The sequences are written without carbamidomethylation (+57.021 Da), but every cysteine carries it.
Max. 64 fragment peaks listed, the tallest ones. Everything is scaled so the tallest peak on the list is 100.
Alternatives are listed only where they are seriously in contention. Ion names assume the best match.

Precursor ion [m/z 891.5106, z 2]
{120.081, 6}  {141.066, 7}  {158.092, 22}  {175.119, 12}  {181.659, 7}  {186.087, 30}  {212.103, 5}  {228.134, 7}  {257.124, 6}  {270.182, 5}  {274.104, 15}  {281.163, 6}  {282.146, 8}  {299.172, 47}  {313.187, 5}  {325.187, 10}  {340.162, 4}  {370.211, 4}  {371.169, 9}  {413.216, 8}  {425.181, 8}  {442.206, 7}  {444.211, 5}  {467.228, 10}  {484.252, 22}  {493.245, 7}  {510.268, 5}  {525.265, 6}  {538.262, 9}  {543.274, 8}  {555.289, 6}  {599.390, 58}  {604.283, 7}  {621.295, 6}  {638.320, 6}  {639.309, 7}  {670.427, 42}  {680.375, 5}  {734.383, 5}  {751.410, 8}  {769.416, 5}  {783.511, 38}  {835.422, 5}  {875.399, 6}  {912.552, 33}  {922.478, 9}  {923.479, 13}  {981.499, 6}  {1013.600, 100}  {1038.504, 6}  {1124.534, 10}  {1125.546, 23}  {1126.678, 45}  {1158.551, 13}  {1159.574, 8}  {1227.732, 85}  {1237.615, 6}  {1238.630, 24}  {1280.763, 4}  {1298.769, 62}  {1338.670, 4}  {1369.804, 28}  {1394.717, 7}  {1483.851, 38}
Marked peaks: {"175.119": "y1 +R", "599.390": "y5", "670.427": "y6 +A", "783.511": "y7 +L", "912.552": "y8 +E", "1013.600": "y9 +T", "1126.678": "y10 +L", "1227.732": "y11 +T", "1298.769": "y12 +A", "1369.804": "y13 +A", "1483.851": "y14 +N", "186.087": "b2 +NA", "299.172": "b3 +I", "413.216": "b4 +N", "484.252": "b5 +A", "555.289": "b6 +A", "769.416": "b8 +TL", "1280.763": "y12-H2O", "281.163": "b3-H2O", "282.146": "b3-NH3", "467.228": "b5-NH3", "538.262": "b6-NH3", "638.320": "b7-H2O", "639.309": "b7-NH3", "751.410": "b8-H2O", "981.499": "b10-H2O", "158.092": "a2", "228.134": "int IN", "257.124": "int NAA", "370.211": "int AINA"}
Candidate: NAINAATLTELAPTLLR 99%
Mods: none
Error: +1.1 ppm
Share of listed intensity explained: 73%
Backbone bonds with an ion: 12 of 16
Source protein: Probable enoyl-CoA hydratase EchA10 (Enoyl hydrase) (Unsaturated acyl-CoA hydratase) (Crotonase) (echA10, O06542)
Organism: Mycobacterium tuberculosis
Stretches of unproven order: N1-A2, P13-L16

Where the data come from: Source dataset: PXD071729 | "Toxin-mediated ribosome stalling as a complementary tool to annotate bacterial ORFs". organism=Mycobacterium tuberculosis H37Rv. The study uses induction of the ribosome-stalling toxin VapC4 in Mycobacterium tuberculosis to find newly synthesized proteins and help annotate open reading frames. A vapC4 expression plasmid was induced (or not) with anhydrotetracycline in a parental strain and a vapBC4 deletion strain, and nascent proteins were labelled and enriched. Protein digestion was performed with trypsin. Measured on Orbitrap Eclipse.